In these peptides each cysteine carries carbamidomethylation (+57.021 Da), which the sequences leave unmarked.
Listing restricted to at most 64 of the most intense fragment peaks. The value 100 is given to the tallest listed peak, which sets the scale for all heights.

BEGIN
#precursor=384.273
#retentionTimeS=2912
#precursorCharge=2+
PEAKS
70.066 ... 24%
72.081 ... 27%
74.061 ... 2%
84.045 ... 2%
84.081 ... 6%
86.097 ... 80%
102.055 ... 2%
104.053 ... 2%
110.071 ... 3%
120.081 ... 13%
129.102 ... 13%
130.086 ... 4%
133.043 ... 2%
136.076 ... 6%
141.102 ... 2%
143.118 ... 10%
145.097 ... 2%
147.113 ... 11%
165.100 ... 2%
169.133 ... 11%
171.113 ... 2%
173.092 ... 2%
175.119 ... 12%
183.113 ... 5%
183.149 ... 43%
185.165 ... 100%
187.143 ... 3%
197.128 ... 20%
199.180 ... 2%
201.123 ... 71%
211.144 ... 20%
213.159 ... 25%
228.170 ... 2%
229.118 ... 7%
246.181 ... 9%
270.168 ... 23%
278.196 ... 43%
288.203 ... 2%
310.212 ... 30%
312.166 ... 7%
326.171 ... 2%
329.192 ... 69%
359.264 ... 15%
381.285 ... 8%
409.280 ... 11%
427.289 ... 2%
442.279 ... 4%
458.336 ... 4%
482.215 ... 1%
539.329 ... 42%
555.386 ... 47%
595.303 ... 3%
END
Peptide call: LVPVLVK
Confidence: 0.95
Chemical formula: C38H70N8O8 | Calculated monoisotopic mass: 766.5317 Da | Bond coverage: 5 of 6 | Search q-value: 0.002 | From protein: Importin N-terminal domain-containing protein (A0A7M7GBH0) | Measured neutral mass: 766.531 Da
Assignments:
185.165  a2
86.097  immonium L/I
555.386  y5
278.196  y5++
310.212  b3
72.081  immonium V
213.159  b2
70.066  immonium P
197.128  internal VP
359.264  y3
129.102  y1-H2O
409.280  b4
169.133  internal VP-CO
147.113  y1
246.181  y2
381.285  a4
84.081  immonium K-NH3
130.086  y1-NH3
458.336  y4
228.170  y2-H2O
Likely co-fragmented peptide: DLPIPGR, charge 2, m/z 384.22; its peaks: y1 175.119, b2 229.118, b3 326.171, y3 329.192, y4 442.279, y5 539.329

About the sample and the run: Biological source: Nasonia vitripennis. Proteins were proteolysed with trypsin. Acquisition instrument: Q Exactive HF.